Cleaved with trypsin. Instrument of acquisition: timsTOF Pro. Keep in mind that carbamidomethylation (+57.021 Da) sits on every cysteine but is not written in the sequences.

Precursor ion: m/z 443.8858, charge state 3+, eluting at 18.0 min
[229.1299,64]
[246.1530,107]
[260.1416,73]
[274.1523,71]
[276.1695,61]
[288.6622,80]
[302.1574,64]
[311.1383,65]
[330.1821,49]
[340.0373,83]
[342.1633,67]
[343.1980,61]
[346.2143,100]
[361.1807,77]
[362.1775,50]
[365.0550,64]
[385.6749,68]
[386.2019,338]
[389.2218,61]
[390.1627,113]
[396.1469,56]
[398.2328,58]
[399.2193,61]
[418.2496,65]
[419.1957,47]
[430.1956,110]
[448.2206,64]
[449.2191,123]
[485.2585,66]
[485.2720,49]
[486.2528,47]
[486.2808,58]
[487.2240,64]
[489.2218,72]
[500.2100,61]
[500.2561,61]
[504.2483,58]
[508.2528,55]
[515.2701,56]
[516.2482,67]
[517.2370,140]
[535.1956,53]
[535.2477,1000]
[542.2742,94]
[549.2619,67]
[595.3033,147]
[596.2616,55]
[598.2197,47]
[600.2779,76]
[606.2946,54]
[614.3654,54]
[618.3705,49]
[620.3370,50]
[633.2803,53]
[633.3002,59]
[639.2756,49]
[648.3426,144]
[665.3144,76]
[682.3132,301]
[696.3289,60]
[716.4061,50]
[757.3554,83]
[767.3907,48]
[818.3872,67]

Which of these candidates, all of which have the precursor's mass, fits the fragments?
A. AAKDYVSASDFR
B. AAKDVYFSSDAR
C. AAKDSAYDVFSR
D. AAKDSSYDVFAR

B, sequence AAKDVYFSSDAR. Match counts for b and y ions: 4 for A, 8 for B, 1 for C and 2 for D.

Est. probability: 99%
Marked peaks: 535.2477 [y5]; 386.2019 [b4]; 682.3132 [y6]; 648.3426 [b6]; 517.2370 [y5-H2O]; 246.1530 [y2]; 361.1807 [y3]; 229.1299 [y2-NH3]; 448.2206 [y4]; 343.1980 [KDV internal]; 620.3370 [a6]; 485.2720 [b5]